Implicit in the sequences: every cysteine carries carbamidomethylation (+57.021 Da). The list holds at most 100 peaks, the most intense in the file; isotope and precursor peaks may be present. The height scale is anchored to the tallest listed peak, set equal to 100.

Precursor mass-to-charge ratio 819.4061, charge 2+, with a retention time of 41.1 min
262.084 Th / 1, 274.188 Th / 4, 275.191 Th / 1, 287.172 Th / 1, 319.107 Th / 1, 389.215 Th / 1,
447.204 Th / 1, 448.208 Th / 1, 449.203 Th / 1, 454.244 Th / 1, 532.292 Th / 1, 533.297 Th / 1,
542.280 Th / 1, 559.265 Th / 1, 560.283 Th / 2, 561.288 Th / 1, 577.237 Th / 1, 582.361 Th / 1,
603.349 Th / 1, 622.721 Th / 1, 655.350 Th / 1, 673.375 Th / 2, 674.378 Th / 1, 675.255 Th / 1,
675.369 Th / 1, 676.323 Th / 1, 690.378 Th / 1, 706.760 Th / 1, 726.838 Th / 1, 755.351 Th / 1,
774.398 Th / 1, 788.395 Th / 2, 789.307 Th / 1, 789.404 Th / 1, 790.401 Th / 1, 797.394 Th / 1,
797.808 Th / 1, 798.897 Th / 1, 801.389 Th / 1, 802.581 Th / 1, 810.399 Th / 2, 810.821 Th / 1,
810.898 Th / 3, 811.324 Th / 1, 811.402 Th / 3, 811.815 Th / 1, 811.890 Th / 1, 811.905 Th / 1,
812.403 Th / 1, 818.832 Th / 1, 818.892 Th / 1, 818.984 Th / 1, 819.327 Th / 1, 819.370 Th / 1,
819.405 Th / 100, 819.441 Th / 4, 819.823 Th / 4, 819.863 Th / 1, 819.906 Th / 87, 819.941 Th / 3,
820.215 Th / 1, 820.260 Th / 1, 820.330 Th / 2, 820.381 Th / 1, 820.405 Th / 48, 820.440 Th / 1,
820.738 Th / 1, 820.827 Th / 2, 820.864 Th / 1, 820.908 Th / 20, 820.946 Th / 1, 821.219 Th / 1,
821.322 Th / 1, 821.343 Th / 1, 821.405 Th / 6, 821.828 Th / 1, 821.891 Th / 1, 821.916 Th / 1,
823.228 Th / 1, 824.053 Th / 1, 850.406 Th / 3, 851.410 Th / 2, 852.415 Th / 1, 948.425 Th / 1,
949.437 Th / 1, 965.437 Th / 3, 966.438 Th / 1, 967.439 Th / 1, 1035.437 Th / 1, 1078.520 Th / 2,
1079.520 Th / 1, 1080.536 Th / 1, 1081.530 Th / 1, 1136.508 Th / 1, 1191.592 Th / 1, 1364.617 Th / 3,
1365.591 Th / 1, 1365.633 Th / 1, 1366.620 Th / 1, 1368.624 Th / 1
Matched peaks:
  274.188 y2 +VR
  389.215 y3 +D
  603.349 y5 +TI
  690.378 y6 +S
  850.406 y7 +C
  965.437 y8 +D
  1078.520 y9 +I
  1191.592 y10 +I
  676.323 y11++ +C
  726.838 y12++ +T
  755.351 y13++ +G
  287.172 b3 +KGT
  447.204 b4 +C
  560.283 b5 +I
  673.375 b6 +I
  788.395 b7 +D
  948.425 b8 +C
  1136.508 b10 +ST
  1364.617 b12 +ID
  542.280 b5-H2O
  655.350 b6-H2O
  532.292 a5
  810.399 parent-H2O++
  810.898 parent-NH3++
  819.405 parent++
  262.084 internal TC
  319.107 internal GTC
  275.191 y2 13C
  533.297 a5 13C
  561.288 b5 13C
  674.378 b6 13C
  789.404 b7 13C
  811.402 parent-NH3++ 13C
  811.905 parent-NH3++ 13C2
  851.410 y7 13C
  852.415 y7 13C2
  949.437 b8 13C
  966.438 y8 13C
  967.439 y8 13C2
  1079.520 y9 13C
What it could be:
  KGTCIIDCSTIDVR (99%)
Chemical formula: C66H116N20O24S2 | Mass error: +3.9 ppm | Matched intensity: 42% | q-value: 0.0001

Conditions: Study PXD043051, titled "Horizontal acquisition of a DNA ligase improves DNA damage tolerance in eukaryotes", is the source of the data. This one is from Adineta vaga. The peptides result from digestion with trypsin. The instrument was timsTOF Pro.